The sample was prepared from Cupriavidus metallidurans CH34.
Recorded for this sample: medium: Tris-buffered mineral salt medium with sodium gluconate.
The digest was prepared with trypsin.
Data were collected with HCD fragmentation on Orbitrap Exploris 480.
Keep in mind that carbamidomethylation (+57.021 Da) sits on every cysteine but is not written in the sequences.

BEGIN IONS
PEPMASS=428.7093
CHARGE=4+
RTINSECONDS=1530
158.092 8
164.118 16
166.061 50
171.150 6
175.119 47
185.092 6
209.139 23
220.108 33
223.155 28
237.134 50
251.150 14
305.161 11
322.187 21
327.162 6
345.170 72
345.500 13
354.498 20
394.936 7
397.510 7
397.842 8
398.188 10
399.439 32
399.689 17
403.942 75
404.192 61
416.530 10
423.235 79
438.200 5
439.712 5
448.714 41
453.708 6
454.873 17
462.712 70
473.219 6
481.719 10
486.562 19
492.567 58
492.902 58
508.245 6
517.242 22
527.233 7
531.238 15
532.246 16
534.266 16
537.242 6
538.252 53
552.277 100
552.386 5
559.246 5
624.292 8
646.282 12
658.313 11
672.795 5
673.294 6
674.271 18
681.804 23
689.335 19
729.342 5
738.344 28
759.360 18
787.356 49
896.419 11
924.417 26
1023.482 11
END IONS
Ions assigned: y4 = 552.28, y3 = 423.24, y13^4 = 403.94, y5^2 = 345.17, y13^4+i = 404.19, y12^3+i = 492.90, y12^3 = 492.57, y13^3 = 538.25, b2 = 237.13, y1 = 175.12, int HI-CO = 223.16, y12^2 = 738.34, a2 = 209.14, y11^2 = 681.80, y2 = 322.19, y5 = 689.34, y11^3 = 454.87, y4-H2O = 534.27, int HI = 251.15, b9 = 1023.48, y2-NH3 = 305.16, y10^3 = 416.53, y8^2 = 481.72, y1-NH3 = 158.09, y10^2 = 624.29, y11-NH3^2 = 673.29, y7^2 = 438.20, y12-H2O^2 = 729.34, y11-H2O^2 = 672.80
Proposed sequence: VHIDRESGEHETFR (0.99)
Molecular formula: C72H110N24O25
Mass error: +0.4 ppm
Intensity explained: 60%
Bonds covered: 11 of 13
Species: Cupriavidus metallidurans